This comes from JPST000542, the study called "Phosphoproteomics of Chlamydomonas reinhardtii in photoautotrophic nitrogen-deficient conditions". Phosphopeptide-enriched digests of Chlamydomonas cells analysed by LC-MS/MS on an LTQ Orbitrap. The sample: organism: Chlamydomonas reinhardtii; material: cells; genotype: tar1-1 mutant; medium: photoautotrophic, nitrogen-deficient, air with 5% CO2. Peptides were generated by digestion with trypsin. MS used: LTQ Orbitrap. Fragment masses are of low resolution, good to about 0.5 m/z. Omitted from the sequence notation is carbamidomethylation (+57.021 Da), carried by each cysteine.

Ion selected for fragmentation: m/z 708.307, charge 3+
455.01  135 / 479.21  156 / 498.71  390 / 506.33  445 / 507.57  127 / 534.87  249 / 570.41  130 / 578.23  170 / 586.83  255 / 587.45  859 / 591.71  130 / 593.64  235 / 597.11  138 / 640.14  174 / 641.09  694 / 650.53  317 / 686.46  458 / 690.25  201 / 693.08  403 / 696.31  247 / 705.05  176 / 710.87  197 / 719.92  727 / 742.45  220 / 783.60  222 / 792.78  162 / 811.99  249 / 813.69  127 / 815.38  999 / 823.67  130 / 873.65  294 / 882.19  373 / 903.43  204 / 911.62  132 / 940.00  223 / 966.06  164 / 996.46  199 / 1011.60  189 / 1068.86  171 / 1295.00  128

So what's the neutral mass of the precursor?
Computed: 2121.899 Da. Method: (m/z − 1.00728) × 3.

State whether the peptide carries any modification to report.
Yes: acetylation on the N-terminus and phosphorylation on S1.

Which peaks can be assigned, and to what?
- 587.45: y5
- 686.46: y6
- 815.38: y7
- 1011.60: y9
- 506.33: y9^2
- 534.87: y10^2
- 578.23: y11^2
- 693.08: y13^2
- 792.78: y15^2
- 742.45: b7-H3PO4
- 479.21: b9-H3PO4^2
- 940.00: b18-H3PO4^2

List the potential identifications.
{"[Acetyl]-S[Phospho]EAEAETQSGPVEVPDIDK": "good", "[Acetyl]-SEAEAET[Phospho]QSGPVEVPDIDK": "speculative"}

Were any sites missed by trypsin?
Missed sites: 0.

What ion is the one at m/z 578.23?
The identity of the m/z 578.23 peak is y11^2: the last 11 residues (SGPVEVPDIDK), charge 2+.

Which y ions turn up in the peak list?
y5, y6, y7, y9, y10, y11, y13 and y15.